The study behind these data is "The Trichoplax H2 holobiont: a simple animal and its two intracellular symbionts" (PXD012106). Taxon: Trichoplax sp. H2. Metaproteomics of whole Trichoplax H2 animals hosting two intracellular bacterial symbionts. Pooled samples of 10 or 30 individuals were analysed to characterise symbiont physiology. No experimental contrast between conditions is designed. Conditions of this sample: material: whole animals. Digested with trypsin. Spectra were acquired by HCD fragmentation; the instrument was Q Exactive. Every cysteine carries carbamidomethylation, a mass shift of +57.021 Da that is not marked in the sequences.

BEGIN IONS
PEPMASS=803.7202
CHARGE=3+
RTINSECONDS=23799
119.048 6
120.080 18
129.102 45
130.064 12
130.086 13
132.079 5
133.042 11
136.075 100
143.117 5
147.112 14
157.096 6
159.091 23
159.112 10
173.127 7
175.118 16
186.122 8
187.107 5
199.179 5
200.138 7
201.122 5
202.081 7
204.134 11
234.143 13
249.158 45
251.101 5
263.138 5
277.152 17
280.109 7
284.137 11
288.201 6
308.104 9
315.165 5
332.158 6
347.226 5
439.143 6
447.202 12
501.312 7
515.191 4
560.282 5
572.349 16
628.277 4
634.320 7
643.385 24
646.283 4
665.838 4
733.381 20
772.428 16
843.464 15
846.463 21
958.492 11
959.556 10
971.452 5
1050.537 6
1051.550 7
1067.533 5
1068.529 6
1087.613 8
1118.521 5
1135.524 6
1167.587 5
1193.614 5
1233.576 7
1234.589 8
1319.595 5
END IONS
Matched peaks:
y1-H2O	129.102
y1-NH3	130.086
imm(C(cam))	133.042
y1	147.112
a2	157.096
b5-H2O	515.191
b6-H2O	628.277
y5	634.320
b6	646.283
y6	733.381
y7	846.463
y8	959.556
y10	1087.613
Proposed sequence: SPCSTIASNAGM(+15.99)EGAIIVDQIMK
Confidence in the match: 0.90
Calculated mass: 2408.1386 Da; Precursor mass error: +0.1 ppm; Backbone bonds with an ion: 7 of 22; From protein: Heat shock protein 60 (TRIADDRAFT_54071, B3RR11); Order taken from the database: S1-I6, A7-E13, G14-A15, D19-M22